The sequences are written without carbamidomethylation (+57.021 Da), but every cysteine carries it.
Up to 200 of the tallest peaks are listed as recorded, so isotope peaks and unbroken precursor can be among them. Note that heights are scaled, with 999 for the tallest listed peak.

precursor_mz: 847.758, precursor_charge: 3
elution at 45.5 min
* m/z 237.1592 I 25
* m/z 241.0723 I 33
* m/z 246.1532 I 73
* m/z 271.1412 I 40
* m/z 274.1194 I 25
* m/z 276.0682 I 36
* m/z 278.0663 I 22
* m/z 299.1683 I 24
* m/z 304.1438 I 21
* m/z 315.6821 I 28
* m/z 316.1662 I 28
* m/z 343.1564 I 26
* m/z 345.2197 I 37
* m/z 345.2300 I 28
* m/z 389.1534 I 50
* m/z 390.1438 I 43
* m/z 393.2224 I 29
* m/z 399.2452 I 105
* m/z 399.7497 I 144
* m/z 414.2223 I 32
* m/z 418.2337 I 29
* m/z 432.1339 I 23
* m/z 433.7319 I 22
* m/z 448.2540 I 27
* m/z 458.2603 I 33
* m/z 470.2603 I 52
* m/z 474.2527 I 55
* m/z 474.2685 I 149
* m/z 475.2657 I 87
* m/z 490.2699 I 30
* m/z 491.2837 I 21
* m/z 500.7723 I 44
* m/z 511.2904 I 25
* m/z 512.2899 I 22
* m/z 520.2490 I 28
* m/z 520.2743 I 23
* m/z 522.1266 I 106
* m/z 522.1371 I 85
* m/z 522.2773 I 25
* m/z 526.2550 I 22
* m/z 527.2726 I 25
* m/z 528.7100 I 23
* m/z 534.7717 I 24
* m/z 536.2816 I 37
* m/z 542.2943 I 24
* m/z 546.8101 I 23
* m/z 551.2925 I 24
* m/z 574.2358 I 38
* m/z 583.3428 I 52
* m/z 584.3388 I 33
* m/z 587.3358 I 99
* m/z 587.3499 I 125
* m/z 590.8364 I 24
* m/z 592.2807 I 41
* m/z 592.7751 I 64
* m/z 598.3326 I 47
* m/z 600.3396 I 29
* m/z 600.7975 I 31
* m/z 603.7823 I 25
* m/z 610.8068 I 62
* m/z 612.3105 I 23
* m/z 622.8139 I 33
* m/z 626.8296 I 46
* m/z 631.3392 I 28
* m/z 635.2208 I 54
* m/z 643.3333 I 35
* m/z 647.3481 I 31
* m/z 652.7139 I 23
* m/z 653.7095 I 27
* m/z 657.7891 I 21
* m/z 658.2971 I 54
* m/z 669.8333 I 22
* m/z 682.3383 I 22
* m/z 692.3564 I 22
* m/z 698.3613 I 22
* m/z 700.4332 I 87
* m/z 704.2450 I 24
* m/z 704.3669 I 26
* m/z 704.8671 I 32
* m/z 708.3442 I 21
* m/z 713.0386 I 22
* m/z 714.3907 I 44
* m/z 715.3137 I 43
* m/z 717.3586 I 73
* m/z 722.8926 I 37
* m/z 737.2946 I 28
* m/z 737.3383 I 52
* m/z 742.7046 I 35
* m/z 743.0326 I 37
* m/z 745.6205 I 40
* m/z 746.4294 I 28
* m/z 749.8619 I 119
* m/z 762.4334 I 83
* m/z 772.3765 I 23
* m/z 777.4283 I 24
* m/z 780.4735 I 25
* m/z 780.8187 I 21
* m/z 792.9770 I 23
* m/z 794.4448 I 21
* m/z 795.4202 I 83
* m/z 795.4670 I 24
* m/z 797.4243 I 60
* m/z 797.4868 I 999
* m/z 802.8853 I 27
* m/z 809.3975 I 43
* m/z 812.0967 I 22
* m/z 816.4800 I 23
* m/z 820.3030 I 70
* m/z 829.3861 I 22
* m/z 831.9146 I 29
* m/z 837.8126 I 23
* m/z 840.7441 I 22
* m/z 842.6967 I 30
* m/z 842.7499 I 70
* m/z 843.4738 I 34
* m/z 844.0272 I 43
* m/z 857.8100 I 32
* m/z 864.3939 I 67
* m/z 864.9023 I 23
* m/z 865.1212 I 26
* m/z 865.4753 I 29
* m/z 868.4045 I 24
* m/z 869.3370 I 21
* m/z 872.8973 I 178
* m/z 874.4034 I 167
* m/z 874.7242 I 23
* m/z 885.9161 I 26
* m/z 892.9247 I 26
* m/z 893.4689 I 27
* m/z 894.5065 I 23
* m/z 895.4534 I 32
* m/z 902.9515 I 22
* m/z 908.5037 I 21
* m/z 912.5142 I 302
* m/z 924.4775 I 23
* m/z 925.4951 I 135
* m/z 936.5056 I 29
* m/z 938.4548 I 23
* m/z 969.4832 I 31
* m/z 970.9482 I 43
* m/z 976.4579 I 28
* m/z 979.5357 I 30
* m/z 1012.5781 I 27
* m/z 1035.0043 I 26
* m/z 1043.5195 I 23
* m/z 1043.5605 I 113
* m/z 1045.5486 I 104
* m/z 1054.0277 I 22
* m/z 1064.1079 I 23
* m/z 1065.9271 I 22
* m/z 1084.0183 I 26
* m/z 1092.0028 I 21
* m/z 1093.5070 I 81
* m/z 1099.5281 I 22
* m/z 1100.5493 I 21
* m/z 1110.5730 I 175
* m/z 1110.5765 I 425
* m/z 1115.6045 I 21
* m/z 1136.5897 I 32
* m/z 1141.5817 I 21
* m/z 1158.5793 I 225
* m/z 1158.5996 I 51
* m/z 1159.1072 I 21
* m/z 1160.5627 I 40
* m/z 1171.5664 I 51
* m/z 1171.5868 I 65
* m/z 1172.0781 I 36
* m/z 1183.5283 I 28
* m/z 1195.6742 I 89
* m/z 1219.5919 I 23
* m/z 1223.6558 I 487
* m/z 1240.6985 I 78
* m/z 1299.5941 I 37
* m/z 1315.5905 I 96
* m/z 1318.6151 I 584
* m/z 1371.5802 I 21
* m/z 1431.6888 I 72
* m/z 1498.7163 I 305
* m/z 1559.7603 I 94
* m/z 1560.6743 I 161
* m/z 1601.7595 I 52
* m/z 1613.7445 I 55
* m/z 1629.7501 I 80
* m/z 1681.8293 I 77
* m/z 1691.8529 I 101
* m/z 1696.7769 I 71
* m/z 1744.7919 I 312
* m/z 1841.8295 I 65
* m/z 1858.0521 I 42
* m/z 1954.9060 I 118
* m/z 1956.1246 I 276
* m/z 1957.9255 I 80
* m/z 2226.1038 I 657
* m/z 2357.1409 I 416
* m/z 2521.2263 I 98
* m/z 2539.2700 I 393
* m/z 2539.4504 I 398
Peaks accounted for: 246.1532 -> y2, 274.1194 -> internal IC, 299.1683 -> internal GQI, 316.1662 -> b3, 345.2197 -> y3, 399.2452 -> y7^2, 448.2540 -> y8-17^2, 474.2685 -> y4, 522.2773 -> y9^2, 587.3499 -> y5, 631.3392 -> b6-18, 692.3564 -> b12^2, 700.4332 -> y6, 742.7046 -> y19^3, 743.0326 -> y19^3 iso1, 749.8619 -> b13^2, 762.4334 -> b7, 797.4868 -> y7, 864.3939 -> b15-17^2, 864.9023 -> b15-17^2 iso1, 872.8973 -> b15^2, 894.5065 -> y8-18, 912.5142 -> y8, 925.4951 -> b8, 938.4548 -> y16-17^2, 1043.5605 -> y9, 1110.5765 -> b10, 1158.5793 -> y10, 1223.6558 -> b11, 1318.6151 -> y11, 1431.6888 -> y12, 1498.7163 -> b13, 1559.7603 -> y13, 1601.7595 -> a14, 1629.7501 -> b14, 1744.7919 -> b15, 1841.8295 -> b16, 1954.9060 -> b17, 2226.1038 -> y19, 2357.1409 -> y20
First choice: AIMPVHLYGQICDMDPILEVAR - 99%
PTMs: only the fixed ones
Chemical formula: C112H181N29O32S3
Calculated monoisotopic mass: 2540.2590 Da
Matched intensity: 48%
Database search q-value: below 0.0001
Species: Caulobacter vibrioides

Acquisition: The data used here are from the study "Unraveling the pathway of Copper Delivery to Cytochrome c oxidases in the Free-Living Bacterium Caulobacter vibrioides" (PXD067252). The sample was sourced from Caulobacter vibrioides NA1000. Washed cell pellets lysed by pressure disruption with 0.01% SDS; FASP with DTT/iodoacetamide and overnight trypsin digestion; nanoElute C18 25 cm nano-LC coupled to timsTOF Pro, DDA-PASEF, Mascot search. Sample conditions: strain: NA1000; material: whole cells. The sample was digested using trypsin. Measurements were performed with timsTOF Pro as the instrument.